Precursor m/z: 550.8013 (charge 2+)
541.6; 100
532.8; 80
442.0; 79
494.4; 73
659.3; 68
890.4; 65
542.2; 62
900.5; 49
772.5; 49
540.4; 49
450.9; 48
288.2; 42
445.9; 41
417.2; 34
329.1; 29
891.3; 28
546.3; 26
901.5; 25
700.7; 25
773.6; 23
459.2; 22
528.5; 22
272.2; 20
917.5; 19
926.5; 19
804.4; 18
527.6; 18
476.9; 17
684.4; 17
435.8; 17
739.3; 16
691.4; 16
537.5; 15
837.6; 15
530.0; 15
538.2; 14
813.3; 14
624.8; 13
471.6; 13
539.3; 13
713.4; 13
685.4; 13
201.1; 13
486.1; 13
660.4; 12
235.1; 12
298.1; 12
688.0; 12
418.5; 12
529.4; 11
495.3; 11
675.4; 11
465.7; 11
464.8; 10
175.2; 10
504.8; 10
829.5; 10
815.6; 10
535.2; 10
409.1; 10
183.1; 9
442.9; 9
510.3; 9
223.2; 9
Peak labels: {"y1": 175.2, "y2": 288.2, "y3": 417.2, "y4": 546.3, "y5": 659.3, "y6": 772.5, "y7": 900.5, "y7++": 450.9, "b2": 201.1, "b3": 329.1, "b6": 684.4, "b7": 813.3, "b8": 926.5, "b2-H2O": 183.1, "b5-NH3": 538.2, "prec-H2O++": 541.6, "y5 M+1": 660.4, "y6 M+1": 773.6, "y7 M+1": 901.5}
Call: AEQLLEELR [0.99]
Modified residues: none | Chemical formula: C47H81N13O17 | Intensity explained: 38% | Bond coverage: 7 of 8 | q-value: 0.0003 | Protein match: oligopeptidase A (KP509_12G069900, A0A8T2TK49) | Residues: 410-418 | Organism: Ceratopteris richardii | Order not shown by the fragments: A1-E2

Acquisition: The specimen is from Ceratopteris richardii. Sample conditions: run type: fraction series; material: frond extract; extract: native extract, size exclusion chromatography. Enzyme: trypsin. Mass spectrometer: Orbitrap Fusion. Fragment m/z values are accurate only to about 0.5.